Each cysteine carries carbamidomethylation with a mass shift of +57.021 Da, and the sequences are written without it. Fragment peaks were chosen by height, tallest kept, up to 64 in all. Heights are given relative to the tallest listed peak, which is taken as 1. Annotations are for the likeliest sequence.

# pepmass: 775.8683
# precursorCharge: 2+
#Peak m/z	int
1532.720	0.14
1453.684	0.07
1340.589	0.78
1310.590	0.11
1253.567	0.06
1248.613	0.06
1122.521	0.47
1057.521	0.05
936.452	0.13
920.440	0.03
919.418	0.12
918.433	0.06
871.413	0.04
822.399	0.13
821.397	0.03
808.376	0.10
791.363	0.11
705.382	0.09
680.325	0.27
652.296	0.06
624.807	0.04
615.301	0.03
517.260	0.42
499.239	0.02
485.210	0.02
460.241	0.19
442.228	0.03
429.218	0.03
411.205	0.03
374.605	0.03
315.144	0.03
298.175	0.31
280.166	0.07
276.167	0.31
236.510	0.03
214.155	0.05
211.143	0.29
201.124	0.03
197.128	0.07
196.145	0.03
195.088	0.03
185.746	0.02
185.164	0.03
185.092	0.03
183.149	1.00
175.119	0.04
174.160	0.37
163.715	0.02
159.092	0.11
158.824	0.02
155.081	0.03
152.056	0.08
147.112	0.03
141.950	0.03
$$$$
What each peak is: 147.112 = y1 +K; 460.241 = y4 +PSE; 517.260 = y5 +G; 680.325 = y6 +Y; 808.376 = y7 +Q; 936.452 = y8 +Q; 1122.521 = y9 +W; 1253.567 = y10 +M; 1340.589 = y11 +S; 1453.684 = y12 +L; 211.143 = b2 +PL; 298.175 = b3 +S; 429.218 = b4 +M; 615.301 = b5 +W; 871.413 = b7 +QQ; 442.228 = y4-H2O; 791.363 = y7-NH3; 918.433 = y8-H2O; 919.418 = y8-NH3; 280.166 = b3-H2O; 411.205 = b4-H2O; 183.149 = a2; 155.081 = int GP; 185.092 = int PS; 201.124 = int LS; 315.144 = int WQ; 159.092 = imm. W
Interpretation: PLSMWQQYGPSEK, probability 0.99
Modifications: none
Elemental formula: C70H103N17O21S
Monoisotopic mass: 1549.7235 Da
Share of listed intensity explained: 72%
Bonds covered: 10 of 12
Species: Caenorhabditis elegans
Measured neutral mass: 1549.722 Da

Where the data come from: In terms of species, the sample is from Caenorhabditis elegans. Sample details: material: whole worm lysate, RNA bait pulldown; time: gravid adult; medium: NGM plates with E. coli HB101. Enzyme used for proteolysis: trypsin. Instrument = Q Exactive. Multiply charged fragments may be listed at their singly charged m/z, since the data were charge-deconvoluted.